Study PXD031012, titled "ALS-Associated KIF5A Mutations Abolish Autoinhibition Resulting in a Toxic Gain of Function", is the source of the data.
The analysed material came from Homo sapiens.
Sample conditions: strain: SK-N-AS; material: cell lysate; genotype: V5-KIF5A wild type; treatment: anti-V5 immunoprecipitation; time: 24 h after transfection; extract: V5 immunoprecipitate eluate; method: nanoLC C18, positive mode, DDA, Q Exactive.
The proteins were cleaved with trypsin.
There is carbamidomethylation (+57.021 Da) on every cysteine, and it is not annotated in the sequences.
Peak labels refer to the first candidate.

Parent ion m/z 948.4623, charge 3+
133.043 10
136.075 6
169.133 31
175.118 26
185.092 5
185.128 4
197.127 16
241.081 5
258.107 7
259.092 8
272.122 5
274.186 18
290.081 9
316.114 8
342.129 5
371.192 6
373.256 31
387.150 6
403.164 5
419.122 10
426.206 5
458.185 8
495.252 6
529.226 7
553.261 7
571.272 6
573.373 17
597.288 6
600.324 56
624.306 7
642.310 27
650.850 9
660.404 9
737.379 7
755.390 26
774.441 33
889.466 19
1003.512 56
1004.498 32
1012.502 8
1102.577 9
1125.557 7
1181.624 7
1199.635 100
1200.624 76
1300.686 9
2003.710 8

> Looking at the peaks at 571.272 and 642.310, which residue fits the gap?
Taking the difference yields 71.038, in agreement with alanine (A), residue mass 71.037.

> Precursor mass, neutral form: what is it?
It is 2842.365 Da, since (m/z − 1.00728) × 3 gives that value.

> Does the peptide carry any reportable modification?
No, none to report.

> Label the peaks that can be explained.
{"175.118": "y1", "274.186": "y2", "373.256": "y3", "573.373": "y5", "660.404": "y6", "774.441": "y7", "889.466": "y8", "1003.512": "y9", "1102.577": "y10", "1199.635": "y11", "600.324": "y11 2+", "1300.686": "y12", "650.850": "y12 2+", "185.128": "b2", "371.192": "b4", "571.272": "b6", "642.310": "b7", "755.390": "b8", "1012.502": "b11", "1181.624": "y11-H2O", "553.261": "b6-H2O", "624.306": "b7-H2O", "737.379": "b8-H2O", "169.133": "internal-PV-CO", "197.127": "internal-PV", "241.081": "internal-EE-H2O", "258.107": "internal-AGE", "259.092": "internal-EE", "272.122": "internal-EAA", "290.081": "internal-CE", "316.114": "internal-GEE", "387.150": "internal-AGEE", "403.164": "internal-ELC", "419.122": "internal-CEE", "133.043": "C(cam) immonium"}

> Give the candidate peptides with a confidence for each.
LAGEEAALGAELCEETPVNDNSSIVVR, near certain

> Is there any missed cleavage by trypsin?
None were missed.

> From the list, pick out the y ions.
y1, y2, y3, y5, y6, y7, y8, y9, y10, y11 and y12.

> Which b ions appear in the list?
b2, b4, b6, b7, b8 and b11.